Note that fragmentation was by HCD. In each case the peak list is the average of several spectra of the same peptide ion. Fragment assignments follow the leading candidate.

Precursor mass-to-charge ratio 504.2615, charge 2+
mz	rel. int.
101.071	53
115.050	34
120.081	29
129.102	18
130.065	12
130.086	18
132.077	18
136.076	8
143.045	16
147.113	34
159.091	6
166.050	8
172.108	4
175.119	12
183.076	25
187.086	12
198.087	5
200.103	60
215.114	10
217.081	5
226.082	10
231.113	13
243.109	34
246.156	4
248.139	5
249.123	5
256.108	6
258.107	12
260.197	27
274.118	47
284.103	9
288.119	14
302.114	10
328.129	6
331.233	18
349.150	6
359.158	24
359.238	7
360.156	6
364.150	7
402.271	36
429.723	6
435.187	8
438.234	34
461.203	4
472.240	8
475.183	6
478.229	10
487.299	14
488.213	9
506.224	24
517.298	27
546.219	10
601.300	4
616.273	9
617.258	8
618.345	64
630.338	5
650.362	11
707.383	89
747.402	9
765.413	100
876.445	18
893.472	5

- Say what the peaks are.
  y1 +K = 147.113 | y2 +I = 260.197 | y3 +A = 331.233 | y4 +A = 402.271 | y5 +D = 517.298 | y6 +T = 618.345 | y7 +F = 765.413 | y8 +Q = 893.472 | b1 +[+43.0058]-A = 115.050 | b2 +Q = 243.109 | y1-H2O = 129.102 | y1-NH3 = 130.086 | y7-H2O = 747.402 | y8-NH3 = 876.445 | y8-H2O^2+ = 438.234 | b2-NH3 = 226.082 | a2 = 215.114 | internal TD = 217.081 | internal FT-H2O = 231.113 | internal FT = 249.123 | internal DAA = 258.107 | internal TDA = 288.119 | internal TDAA = 359.158 | internal FTD = 364.150 | internal FTDA = 435.187 | imm(Q) = 101.071 | imm(F) = 120.081 | internal TDAA iso1 = 360.156

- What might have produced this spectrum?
  1. [+43.0058]-AQFTDAAIK 99%

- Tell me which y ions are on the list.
  y1, y2, y3, y4, y5, y6, y7 and y8.

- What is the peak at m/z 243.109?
  m/z 243.109 is assigned as b2, that is, the first 2 residues (AQ), charge 1+.

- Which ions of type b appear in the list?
  b1 and b2.

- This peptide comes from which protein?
  Superoxide dismutase [Fe] (sodB, P0AGD3), residues 109 to 117.